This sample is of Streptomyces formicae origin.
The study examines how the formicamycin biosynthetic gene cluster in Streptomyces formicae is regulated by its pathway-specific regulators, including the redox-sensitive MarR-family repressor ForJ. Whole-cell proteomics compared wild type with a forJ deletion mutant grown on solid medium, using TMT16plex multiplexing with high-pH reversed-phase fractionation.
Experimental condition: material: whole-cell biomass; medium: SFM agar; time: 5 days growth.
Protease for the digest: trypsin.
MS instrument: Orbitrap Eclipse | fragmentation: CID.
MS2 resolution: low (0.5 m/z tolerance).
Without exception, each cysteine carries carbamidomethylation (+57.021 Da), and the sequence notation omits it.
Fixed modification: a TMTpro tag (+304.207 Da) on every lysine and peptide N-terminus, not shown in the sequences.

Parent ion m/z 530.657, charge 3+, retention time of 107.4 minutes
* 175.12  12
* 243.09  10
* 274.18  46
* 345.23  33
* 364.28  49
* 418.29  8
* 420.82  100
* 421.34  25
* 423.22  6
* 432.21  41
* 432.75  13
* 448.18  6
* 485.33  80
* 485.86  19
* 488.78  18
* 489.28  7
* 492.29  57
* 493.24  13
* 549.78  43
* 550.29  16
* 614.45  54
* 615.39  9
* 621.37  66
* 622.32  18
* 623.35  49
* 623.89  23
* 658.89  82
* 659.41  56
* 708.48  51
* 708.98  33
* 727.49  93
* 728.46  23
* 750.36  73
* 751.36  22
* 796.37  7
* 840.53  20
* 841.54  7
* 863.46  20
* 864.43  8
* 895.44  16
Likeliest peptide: LPVLLEEFAVR 0.99
Mods: only the fixed ones | Formula: C69[13C]7H125N15[15N]2O19 | Intensity explained: 79% | Bond coverage: 9 of 10 | Protein: 5-oxoprolinase (KY5_1131c, A0A291Q354) | Position in protein: 1110-1120 | Neutral mass: 1588.949 Da
Explained peaks: 175.12: y1+, 274.18: y2+, 345.23: y3+, 418.29: b1+, 420.82: b5++, 423.22: y7-H2O++, 432.21: y7++, 485.33: b6++, 488.78: y8++, 492.29: y4+, 493.24: y4+ M+1, 549.78: b7++, 614.45: b3+, 615.39: b3+ M+1, 621.37: y5+, 622.32: y5+ M+1, 623.35: b8++, 658.89: b9++, 708.48: b10++, 727.49: b4+, 728.46: b4+ M+1, 750.36: y6+, 751.36: y6+ M+1, 840.53: b5+, 841.54: b5+ M+1, 863.46: y7+, 864.43: y7+ M+1